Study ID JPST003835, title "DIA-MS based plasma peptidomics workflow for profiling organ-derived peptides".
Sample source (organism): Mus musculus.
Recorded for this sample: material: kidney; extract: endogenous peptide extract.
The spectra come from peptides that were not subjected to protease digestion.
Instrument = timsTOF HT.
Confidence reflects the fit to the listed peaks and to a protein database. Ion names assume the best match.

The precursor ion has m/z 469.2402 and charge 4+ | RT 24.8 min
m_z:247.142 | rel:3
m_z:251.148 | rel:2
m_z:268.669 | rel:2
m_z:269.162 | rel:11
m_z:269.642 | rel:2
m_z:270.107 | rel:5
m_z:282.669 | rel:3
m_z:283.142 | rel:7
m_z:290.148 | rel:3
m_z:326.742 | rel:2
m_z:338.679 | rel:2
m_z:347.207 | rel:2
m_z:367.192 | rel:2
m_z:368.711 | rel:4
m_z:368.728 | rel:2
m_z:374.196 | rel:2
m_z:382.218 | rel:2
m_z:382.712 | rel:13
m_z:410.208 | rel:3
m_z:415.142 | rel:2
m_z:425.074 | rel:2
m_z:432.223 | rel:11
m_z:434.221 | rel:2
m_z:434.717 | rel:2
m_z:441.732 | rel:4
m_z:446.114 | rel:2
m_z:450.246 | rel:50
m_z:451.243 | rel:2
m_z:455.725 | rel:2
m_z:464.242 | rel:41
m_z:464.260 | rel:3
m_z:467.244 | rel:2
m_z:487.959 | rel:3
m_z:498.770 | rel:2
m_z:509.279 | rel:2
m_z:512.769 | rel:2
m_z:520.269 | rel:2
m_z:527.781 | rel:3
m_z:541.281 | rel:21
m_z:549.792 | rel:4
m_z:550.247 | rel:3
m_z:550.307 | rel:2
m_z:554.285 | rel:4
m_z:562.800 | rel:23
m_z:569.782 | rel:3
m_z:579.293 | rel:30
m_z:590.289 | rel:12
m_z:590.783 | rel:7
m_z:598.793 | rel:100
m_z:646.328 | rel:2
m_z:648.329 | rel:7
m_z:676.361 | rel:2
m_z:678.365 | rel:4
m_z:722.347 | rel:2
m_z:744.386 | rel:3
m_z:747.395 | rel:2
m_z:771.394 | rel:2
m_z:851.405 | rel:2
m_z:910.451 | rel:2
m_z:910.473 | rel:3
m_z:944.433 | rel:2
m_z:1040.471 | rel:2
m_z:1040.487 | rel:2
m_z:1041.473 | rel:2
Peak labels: 269.162: y2+ +LH, 432.223: y3+ +Y, 579.293: y4+ +F, 290.148: y4++, 678.365: y5+ +V, 282.669: b5++, 382.712: b7++ +EA, 464.242: b8++ +Y, 512.769: b9++ +P, 541.281: b10++ +G, 598.793: b11++ +D, 648.329: b12++ +V, 251.148: y2-H2O+, 676.361: b6-NH3+, 338.679: b6-NH3++, 747.395: b7-NH3+, 374.196: b7-NH3++, 910.451: b8-NH3+, 455.725: b8-NH3++, 590.289: b11-NH3++, 247.142: int. VF, 270.107: int. PGD, 410.208: int. VFY
Sequences that fit:
- RPPGREAYPGDVFYLH - 0.99
Mods: none | Molecular formula: C87H124N24O23 | Error: +2.4 ppm | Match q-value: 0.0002 | Taxon: Mus musculus | Measured neutral mass: 1872.932 Da | Order not shown by the fragments: R1-R5, E6-A7, L15-H16